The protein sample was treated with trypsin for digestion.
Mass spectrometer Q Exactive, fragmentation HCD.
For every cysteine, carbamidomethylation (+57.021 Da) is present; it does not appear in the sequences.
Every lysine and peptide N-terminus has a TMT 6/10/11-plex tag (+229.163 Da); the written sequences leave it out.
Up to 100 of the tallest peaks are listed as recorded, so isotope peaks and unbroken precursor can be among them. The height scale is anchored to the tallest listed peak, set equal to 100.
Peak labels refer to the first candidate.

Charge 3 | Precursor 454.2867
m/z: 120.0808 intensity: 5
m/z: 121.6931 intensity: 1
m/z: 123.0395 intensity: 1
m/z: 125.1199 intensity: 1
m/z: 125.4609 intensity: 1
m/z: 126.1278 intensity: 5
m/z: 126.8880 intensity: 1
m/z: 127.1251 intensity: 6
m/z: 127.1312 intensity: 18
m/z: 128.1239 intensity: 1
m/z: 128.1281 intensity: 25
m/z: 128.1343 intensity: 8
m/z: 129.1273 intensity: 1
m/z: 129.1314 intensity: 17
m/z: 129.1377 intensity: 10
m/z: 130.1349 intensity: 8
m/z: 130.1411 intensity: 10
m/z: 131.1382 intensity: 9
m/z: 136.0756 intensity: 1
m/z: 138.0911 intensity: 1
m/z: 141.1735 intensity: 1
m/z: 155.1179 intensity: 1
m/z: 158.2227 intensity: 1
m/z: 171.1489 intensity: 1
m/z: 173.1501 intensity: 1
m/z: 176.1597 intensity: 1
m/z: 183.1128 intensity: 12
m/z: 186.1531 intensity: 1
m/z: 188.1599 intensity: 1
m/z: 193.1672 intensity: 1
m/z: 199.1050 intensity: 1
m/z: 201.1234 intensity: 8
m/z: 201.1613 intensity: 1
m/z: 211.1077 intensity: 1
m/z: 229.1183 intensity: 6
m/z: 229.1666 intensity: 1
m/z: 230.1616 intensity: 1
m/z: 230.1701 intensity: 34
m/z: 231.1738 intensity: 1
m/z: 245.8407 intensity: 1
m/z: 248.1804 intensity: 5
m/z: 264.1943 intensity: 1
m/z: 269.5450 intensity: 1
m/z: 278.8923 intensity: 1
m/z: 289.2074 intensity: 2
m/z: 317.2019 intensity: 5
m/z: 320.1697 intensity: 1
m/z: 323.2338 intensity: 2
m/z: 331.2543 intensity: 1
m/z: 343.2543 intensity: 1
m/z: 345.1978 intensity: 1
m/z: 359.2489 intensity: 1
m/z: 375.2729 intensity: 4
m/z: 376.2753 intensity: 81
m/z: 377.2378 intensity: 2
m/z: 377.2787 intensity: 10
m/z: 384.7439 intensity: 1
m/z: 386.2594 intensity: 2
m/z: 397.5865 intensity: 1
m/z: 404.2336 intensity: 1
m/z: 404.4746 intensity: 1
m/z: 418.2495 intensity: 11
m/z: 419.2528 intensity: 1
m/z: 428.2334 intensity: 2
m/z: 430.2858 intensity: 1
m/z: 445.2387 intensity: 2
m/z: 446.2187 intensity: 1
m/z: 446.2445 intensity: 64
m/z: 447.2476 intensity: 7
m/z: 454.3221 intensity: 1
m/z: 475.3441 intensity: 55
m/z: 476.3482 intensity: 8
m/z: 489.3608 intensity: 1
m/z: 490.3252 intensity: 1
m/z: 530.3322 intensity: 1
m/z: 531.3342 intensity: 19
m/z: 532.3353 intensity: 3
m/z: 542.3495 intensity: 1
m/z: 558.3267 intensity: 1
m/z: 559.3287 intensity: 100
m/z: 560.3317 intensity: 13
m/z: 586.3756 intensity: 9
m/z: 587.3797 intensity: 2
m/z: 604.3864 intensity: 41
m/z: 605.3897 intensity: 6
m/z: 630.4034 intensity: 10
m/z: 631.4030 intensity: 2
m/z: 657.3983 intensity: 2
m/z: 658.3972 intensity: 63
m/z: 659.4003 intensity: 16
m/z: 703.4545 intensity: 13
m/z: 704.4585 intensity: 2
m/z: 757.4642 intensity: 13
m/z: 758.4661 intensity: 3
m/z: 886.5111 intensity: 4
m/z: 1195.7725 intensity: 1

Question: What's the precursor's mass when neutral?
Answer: Taking the proton mass 1.00728 off the m/z and then multiplying by 3 gives 1359.838 Da.

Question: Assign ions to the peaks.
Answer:
  376.28 y1+
  475.34 y2+
  604.39 y3+
  703.45 y4+
  317.20 b1+
  446.24 b2+
  559.33 b3+
  658.40 b4+
  757.46 b5+
  886.51 b6+
  359.25 y1-NH3+
  586.38 y3-H2O+
  428.23 b2-H2O+
  289.21 a1+
  418.25 a2+
  531.33 a3+
  630.40 a4+
  201.12 int. VE-CO
  211.11 int. VE-H2O
  229.12 int. VE
  230.17 whole tag
  126.13 reporter ion
  127.13 reporter ion
  127.13 reporter ion
  128.12 reporter ion
  128.13 reporter ion
  128.13 reporter ion
  129.13 reporter ion
  129.13 reporter ion
  129.14 reporter ion
  130.13 reporter ion
  130.14 reporter ion
  131.14 reporter ion
  231.17 whole tag M+1
  377.28 y1+ M+1
  419.25 a2+ M+1
  447.25 b2+ M+1
  476.35 y2+ M+1
  532.34 a3+ M+1
  560.33 b3+ M+1
  587.38 y3-H2O+ M+1
  605.39 y3+ M+1
  631.40 a4+ M+1
  659.40 b4+ M+1
  704.46 y4+ M+1
  758.47 b5+ M+1

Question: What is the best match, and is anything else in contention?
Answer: SELVVEVK (0.99)

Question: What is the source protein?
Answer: Cell surface glycoprotein MUC18 (MCAM, P43121), residues 606 to 613.